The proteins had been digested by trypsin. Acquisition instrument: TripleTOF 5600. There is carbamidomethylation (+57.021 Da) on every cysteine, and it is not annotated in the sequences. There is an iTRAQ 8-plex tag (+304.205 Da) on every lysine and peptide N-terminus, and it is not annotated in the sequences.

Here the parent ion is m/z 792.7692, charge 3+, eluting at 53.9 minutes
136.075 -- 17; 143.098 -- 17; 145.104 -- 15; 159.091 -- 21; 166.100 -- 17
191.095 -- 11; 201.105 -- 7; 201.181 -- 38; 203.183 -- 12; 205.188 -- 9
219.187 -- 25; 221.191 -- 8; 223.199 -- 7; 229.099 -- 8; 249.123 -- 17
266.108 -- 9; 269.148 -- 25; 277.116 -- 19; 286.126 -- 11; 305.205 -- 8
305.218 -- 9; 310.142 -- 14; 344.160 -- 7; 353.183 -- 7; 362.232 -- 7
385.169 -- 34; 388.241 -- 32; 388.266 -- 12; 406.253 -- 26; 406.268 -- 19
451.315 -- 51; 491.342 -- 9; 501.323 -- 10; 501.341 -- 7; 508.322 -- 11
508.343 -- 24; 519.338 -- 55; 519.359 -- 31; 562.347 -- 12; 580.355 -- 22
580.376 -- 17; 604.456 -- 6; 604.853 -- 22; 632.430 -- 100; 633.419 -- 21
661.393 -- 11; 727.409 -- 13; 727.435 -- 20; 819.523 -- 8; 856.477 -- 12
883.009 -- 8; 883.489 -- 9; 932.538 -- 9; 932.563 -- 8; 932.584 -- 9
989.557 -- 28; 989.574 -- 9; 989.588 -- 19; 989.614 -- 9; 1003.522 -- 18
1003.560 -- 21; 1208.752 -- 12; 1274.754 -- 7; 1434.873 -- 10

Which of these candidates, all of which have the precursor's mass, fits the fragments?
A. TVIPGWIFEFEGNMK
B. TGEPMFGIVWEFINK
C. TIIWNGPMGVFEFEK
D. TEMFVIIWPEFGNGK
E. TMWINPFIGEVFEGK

C, namely TIIWNGPMGVFEFEK. Totals of matched b and y ions: 2 for A, 2 for B, 10 for C, 3 for D and 3 for E.

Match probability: 99%
Fragment assignments: y1 +K (451.315), y2 +E (580.355), y3 +F (727.435), y4 +E (856.477), y5 +F (1003.522), b1 +T (406.253), b2 +I (519.338), b3 +I (632.430), b5 +WN (932.538), b6 +G (989.574), y2-H2O (562.347), b2-H2O (501.341), a2 (491.342), imm(W) (159.091)